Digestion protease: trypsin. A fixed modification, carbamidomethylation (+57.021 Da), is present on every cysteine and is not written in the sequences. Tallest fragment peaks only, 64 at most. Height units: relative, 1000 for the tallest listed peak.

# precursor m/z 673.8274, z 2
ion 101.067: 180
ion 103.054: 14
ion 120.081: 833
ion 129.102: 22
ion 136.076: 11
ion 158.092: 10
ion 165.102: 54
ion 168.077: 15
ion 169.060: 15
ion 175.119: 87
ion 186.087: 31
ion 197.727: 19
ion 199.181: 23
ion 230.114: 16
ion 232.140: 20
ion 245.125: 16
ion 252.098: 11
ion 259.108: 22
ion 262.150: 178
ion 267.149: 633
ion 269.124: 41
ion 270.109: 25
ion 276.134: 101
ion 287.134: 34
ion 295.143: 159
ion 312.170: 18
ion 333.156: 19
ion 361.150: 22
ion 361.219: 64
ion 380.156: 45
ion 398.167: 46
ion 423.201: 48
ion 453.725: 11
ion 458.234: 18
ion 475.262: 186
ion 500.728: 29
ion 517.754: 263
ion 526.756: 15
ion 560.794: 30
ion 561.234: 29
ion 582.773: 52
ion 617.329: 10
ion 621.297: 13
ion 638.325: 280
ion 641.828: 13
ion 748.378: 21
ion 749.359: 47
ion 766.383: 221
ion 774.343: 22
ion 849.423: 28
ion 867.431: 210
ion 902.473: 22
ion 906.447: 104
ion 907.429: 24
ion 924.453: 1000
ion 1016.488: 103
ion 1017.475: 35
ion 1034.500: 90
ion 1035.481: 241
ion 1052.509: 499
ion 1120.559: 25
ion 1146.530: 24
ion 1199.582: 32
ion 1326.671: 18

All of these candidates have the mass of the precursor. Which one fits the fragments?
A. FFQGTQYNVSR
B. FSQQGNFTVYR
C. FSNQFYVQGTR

A, i.e. FFQGTQYNVSR.

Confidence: 99%
Identified fragments: 120.081 = imm F; 136.076 = imm Y; 158.092 = y1-NH3; 175.119 = y1; 186.087 = internal QG; 230.114 = internal TQ; 245.125 = y2-NH3; 262.150 = y2; 267.149 = a2; 269.124 = internal QGT-H2O; 276.134 = internal FQ; 287.134 = internal QGT; 295.143 = b2; 333.156 = internal FQG; 361.219 = y3; 423.201 = b3; 453.725 = y8-H2O^2+; 458.234 = y4-NH3; 475.262 = y4; 517.754 = y9-H2O^2+; 526.756 = y9^2+; 621.297 = y5-NH3; 638.325 = y5; 748.378 = y6-H2O; 749.359 = y6-NH3; 766.383 = y6; 849.423 = y7-H2O; 867.431 = y7; 906.447 = y8-H2O; 907.429 = y8-NH3; 924.453 = y8; 1034.500 = y9-H2O; 1035.481 = y9-NH3; 1052.509 = y9; 1199.582 = y10